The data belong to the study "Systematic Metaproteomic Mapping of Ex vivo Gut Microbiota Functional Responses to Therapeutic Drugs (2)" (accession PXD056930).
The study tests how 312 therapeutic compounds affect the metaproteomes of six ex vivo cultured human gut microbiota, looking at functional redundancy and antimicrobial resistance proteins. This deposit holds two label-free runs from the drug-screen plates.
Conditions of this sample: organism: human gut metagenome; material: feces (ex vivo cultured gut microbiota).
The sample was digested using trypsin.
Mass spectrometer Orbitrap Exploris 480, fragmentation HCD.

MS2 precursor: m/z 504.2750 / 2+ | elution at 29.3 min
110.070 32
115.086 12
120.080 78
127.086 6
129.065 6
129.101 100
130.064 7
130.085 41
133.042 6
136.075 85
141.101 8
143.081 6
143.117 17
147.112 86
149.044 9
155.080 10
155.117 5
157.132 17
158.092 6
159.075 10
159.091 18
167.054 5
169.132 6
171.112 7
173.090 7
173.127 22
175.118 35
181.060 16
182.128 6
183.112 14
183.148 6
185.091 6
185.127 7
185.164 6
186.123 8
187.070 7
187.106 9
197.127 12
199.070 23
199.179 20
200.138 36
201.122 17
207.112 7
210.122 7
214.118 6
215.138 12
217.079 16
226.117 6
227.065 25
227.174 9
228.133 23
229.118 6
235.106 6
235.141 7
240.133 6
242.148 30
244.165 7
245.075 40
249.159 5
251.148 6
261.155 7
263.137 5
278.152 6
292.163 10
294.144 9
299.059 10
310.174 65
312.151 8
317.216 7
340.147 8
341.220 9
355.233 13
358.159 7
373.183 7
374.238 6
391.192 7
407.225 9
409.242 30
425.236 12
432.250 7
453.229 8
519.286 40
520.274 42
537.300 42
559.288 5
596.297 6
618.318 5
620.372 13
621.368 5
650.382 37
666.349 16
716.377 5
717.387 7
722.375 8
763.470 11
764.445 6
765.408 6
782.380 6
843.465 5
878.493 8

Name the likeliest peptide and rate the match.
EDLLYNLK (prob. 99%)

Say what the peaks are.
129.101 y1-H2O; 130.085 y1-NH3; 136.075 Imm-Y; 147.112 y1; 217.079 a2; 227.065 b2-H2O; 245.075 b2; 340.147 b3-H2O; 358.159 b3; 374.238 y3; 391.192 LYN internal; 453.229 b4-H2O; 519.286 y4-H2O; 520.274 y4-NH3; 537.300 y4; 650.382 y5; 763.470 y6; 878.493 y7

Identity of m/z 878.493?
The peak at m/z 878.493 is assigned to y7, which represents the last 7 residues (DLLYNLK), charge 1+.

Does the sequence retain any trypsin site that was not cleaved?
No missed cleavages.

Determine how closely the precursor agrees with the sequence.
Error +1.9 ppm vs. calculated m/z 504.2740.